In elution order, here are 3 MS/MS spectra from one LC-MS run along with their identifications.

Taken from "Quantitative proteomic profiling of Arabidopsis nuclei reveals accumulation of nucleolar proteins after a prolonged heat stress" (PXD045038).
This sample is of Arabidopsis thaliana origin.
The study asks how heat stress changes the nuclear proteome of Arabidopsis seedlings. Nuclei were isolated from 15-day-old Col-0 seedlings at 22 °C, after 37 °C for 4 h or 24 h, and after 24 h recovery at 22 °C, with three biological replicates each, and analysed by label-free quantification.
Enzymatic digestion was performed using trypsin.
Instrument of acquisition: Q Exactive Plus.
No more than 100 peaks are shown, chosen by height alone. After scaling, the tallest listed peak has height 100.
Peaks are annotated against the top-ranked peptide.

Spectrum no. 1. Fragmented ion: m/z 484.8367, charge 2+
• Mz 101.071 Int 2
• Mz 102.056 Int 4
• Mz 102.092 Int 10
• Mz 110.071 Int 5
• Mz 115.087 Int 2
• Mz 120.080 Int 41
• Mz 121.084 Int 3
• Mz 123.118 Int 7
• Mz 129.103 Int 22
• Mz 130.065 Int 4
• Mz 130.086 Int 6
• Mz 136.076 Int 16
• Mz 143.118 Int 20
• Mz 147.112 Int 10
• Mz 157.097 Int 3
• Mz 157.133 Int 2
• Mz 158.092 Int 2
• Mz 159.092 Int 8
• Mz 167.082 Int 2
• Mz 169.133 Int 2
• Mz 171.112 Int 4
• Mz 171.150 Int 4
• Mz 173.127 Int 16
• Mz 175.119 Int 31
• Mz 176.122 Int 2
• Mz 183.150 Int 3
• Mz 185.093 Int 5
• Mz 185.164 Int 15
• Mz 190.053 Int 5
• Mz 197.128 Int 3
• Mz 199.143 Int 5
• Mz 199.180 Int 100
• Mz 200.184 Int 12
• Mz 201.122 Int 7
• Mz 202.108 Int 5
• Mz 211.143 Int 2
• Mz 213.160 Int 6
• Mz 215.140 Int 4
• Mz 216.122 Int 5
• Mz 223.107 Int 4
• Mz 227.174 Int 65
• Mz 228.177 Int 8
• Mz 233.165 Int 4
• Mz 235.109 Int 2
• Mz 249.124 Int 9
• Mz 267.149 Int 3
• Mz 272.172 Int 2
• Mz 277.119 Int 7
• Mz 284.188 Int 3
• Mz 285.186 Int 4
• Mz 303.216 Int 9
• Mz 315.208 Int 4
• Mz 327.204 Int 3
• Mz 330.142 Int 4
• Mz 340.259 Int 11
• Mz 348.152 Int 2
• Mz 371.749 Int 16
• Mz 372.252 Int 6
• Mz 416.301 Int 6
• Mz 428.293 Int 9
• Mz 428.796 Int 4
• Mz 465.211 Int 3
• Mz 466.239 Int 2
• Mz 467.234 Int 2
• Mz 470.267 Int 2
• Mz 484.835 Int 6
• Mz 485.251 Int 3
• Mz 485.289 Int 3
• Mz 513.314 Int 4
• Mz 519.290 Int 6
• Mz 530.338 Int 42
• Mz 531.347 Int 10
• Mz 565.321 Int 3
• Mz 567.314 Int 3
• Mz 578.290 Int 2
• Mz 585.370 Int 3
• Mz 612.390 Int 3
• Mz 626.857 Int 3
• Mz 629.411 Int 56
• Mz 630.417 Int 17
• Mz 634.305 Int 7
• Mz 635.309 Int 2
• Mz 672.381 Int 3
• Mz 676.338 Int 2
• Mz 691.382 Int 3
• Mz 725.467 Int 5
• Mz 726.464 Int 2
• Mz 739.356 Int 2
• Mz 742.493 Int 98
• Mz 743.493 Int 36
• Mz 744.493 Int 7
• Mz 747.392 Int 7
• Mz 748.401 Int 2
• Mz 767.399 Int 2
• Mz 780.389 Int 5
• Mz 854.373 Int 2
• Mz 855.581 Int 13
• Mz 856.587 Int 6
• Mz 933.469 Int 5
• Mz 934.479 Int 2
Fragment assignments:
ion	m/z
y(1) +R	175.119
y(2) +K	303.216
y(3) +L	416.301
y(4) +N	530.338
y(5) +V	629.411
y(5) 2+	315.208
y(6) +L	742.493
y(6) 2+	371.749
y(7) +L	855.581
y(7) 2+	428.293
b(2) +LL	227.174
b(3) +L	340.259
y(1)-NH3	158.092
y(4)-NH3	513.314
y(5)-NH3	612.390
y(6)-NH3	725.467
a(2)	199.180
precursor 2+	484.835
internal LV-CO	185.164
internal LV	213.160
internal LVN	327.204
y(1) 13C	176.122
a(2) 13C	200.184
b(2) 13C	228.177
y(6) 2+ 13C	372.252
y(7) 2+ 13C	428.796
y(5) 13C	630.417
y(6) 13C	743.493
y(6) 13C2	744.493
y(7) 13C	856.587
Proposed peptides:
1. LLLVNLKR (prob. 0.99)
Share of listed intensity explained: 61%
Bond coverage: 7 of 7
Precursor neutral mass: 967.659 Da

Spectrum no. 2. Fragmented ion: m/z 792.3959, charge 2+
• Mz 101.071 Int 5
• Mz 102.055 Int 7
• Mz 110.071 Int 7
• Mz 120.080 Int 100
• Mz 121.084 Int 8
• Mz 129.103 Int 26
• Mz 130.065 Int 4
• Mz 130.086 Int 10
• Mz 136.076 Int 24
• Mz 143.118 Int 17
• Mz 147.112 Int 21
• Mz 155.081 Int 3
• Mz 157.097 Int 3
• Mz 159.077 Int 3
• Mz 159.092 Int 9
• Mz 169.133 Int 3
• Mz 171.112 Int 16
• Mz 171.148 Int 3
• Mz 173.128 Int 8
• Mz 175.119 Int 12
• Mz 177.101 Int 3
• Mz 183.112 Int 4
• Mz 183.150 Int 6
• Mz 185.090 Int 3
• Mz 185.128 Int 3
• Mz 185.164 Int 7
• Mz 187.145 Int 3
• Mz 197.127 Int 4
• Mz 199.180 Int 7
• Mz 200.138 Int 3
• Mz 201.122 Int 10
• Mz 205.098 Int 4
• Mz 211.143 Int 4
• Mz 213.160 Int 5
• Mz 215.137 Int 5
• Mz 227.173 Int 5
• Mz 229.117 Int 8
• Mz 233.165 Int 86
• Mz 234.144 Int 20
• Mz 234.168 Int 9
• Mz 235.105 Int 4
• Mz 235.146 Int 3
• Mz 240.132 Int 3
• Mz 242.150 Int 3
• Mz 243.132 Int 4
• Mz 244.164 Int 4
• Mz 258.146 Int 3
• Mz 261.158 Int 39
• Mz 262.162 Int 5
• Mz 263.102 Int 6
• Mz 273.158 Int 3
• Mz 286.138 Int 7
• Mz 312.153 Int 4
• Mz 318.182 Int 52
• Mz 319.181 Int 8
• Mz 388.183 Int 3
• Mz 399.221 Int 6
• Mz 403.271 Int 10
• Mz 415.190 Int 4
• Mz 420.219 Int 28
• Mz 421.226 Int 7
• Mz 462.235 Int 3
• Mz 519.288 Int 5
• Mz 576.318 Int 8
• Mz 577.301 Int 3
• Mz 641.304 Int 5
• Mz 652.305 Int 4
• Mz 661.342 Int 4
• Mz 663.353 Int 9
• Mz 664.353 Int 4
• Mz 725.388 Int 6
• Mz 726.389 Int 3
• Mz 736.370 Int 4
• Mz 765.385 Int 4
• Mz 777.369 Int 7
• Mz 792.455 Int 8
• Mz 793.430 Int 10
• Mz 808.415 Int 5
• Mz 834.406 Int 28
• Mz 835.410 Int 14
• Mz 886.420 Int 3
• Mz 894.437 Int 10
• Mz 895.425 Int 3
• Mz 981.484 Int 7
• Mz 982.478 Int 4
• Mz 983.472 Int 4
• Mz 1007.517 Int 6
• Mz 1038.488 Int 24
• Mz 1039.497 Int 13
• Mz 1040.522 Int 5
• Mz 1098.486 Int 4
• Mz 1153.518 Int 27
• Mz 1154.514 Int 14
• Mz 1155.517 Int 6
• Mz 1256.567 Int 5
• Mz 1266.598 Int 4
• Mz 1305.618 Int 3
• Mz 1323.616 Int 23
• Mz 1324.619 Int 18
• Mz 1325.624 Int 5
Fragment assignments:
ion	m/z
y(1) +K	147.112
y(2) +S	234.144
y(3) +W	420.219
y(4) +V	519.288
y(5) +G	576.318
y(6) +S	663.353
y(7) +N	777.369
y(8) +G	834.406
y(9) +F	981.484
y(10) +G	1038.488
y(11) +D	1153.518
y(12) +L	1266.598
y(13) +G	1323.616
b(2) +FL	261.158
b(3) +G	318.182
y(1)-H2O	129.103
y(1)-NH3	130.086
y(13)-H2O	1305.618
a(2)	233.165
internal LG-CO	143.118
internal GV	157.097
internal LG	171.112
internal GF-CO	177.101
internal LD-CO	201.122
internal GF	205.098
internal LD	229.117
internal GLD	286.138
internal LGLD	399.221
F immonium	120.080
W immonium	159.092
F immonium 13C	121.084
a(2) 13C	234.168
y(2) 13C	235.146
b(2) 13C	262.162
y(6) 13C	664.353
y(8) 13C	835.410
y(10) 13C	1039.497
y(11) 13C	1154.514
y(11) 13C2	1155.517
y(13) 13C	1324.619
y(13) 13C2	1325.624
Proposed peptides:
1. FLGLDGFGNSGVWSK (prob. 0.99)
Share of listed intensity explained: 70%
Bond coverage: 13 of 14
Precursor neutral mass: 1582.777 Da

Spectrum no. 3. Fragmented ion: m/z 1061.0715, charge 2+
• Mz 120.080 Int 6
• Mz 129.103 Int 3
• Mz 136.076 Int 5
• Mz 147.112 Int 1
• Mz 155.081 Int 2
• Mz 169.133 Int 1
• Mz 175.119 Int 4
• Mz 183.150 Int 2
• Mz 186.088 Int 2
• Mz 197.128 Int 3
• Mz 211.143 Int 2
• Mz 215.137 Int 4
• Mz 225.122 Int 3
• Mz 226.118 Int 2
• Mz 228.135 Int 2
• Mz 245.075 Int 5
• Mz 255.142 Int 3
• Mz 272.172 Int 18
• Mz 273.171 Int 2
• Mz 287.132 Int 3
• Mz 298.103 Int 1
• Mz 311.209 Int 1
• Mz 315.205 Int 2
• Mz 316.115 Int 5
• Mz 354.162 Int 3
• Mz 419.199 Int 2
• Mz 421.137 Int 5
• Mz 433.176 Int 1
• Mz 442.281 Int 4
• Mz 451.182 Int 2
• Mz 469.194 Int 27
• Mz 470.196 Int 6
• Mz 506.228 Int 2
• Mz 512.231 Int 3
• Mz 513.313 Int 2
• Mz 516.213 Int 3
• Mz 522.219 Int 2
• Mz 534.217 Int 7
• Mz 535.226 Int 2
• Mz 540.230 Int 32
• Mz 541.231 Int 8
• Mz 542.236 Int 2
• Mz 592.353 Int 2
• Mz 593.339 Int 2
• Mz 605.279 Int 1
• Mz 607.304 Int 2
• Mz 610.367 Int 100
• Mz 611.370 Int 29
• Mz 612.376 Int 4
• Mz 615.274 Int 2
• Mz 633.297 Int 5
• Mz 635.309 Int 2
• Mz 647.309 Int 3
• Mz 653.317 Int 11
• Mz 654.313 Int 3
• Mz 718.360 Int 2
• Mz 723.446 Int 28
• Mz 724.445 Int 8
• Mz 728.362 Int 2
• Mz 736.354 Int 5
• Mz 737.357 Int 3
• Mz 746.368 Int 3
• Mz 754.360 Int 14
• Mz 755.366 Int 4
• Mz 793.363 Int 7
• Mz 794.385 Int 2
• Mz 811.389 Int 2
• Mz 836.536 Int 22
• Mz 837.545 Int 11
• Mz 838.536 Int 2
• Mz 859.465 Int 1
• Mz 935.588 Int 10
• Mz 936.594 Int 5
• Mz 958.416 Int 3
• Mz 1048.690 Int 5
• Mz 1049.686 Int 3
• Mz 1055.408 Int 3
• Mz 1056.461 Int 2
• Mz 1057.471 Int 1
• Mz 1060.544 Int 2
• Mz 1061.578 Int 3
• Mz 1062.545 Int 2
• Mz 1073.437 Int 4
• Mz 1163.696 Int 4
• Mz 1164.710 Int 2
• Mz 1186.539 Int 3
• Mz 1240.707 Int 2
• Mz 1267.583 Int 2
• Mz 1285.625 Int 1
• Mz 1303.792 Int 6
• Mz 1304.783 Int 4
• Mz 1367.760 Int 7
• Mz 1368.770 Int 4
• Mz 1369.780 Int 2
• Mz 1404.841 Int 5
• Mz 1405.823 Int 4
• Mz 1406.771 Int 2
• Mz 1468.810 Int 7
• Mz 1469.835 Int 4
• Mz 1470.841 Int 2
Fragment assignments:
ion	m/z
y(1) +R	175.119
y(2) +P	272.172
y(4) +GI	442.281
y(5) +A	513.313
y(6) +P	610.367
y(7) +I	723.446
y(8) +I	836.536
y(9) +V	935.588
y(10) +L	1048.690
y(11) +D	1163.696
y(13) +GM[Oxidation]	1367.760
y(14) +T	1468.810
b(2) +[Gln->pyro-Glu]-QL	225.122
b(3) +E	354.162
b(4) +D	469.194
b(5) +A	540.230
b(6) +L	653.317
b(7) +T	754.360
b(8) +G	811.389
b(9) +M[Oxidation]	958.416
b(10) +D	1073.437
b(11) +L	1186.539
y(2)-NH3	255.142
y(6)-NH3	593.339
b(4)-H2O	451.182
b(5)-H2O	522.219
b(6)-H2O	635.309
b(7)-H2O	736.354
b(8)-H2O	793.363
b(12)-H2O	1267.583
a(2)	197.128
a(5)	512.231
internal IP-CO	183.150
internal IP	211.143
internal LT	215.137
internal PAG	226.118
internal ED	245.075
internal EDA-H2O	298.103
internal EDA	316.115
internal TGM[Oxidation]D	421.137
internal GM[Oxidation]DL	433.176
b(4) 13C	470.196
b(5) 13C	541.231
b(5) 13C2	542.236
y(6) 13C	611.370
y(6) 13C2	612.376
y(7) 13C	724.445
b(7)-H2O 13C	737.357
b(7) 13C	755.366
y(8) 13C	837.545
y(9) 13C	936.594
y(10) 13C	1049.686
y(13) 13C	1368.770
y(13) 13C2	1369.780
Proposed peptides:
1. [Gln->pyro-Glu]-QLEDALTGM[Oxidation]DLVIIPAGIPR (prob. 0.99)
Share of listed intensity explained: 80%
Bond coverage: 17 of 19
Precursor neutral mass: 2120.128 Da